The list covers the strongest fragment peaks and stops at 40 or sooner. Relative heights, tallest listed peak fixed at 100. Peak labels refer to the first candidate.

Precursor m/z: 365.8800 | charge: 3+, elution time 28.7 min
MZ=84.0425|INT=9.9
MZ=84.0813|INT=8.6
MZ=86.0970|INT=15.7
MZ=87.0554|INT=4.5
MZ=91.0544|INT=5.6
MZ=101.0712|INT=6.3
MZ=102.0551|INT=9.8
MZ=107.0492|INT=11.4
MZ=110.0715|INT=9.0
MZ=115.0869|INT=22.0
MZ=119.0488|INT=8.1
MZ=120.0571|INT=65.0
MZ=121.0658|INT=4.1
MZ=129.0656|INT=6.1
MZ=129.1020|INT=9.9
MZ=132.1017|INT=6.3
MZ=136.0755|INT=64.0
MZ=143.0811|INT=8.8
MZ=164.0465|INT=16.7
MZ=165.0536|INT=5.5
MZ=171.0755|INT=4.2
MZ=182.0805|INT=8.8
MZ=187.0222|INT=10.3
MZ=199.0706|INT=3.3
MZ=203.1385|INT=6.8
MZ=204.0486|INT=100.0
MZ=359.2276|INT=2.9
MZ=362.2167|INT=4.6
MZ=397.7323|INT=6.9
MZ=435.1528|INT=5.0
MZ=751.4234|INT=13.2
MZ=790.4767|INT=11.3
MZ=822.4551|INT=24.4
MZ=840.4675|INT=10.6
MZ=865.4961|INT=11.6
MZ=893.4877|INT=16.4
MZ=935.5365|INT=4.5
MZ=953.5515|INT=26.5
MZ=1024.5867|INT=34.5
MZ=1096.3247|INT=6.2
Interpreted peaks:
- 132.1017: y_1+
- 203.1385: y_2+
- 953.5515: y_8+
- 1024.5867: y_9+
- 143.0811: b_2+
- 893.4877: b_8+
- 935.5365: y_8-H2O+
- 115.0869: a_2+
- 865.4961: a_8+
- 84.0813: immonium K-NH3
- 86.0970: immonium L/I
- 102.0551: immonium E
- 110.0715: immonium H
Proposed peptide: AASEKRLHAL
ID confidence: 90%
Formula: C47H82N16O14; Precursor error: -1.3 ppm; Backbone bonds with an ion: 4 of 9; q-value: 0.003; From protein: E3 ubiquitin-protein ligase TM129 (TMEM129, A0AVI4); Organism: Homo sapiens

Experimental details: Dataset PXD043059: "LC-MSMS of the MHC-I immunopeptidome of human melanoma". Sample organism: Homo sapiens. Conditions of this sample: extract: MHC class I immunoprecipitated peptides. Keep in mind that nobody digested this sample with a protease before measuring it. Data acquired on orbitrap.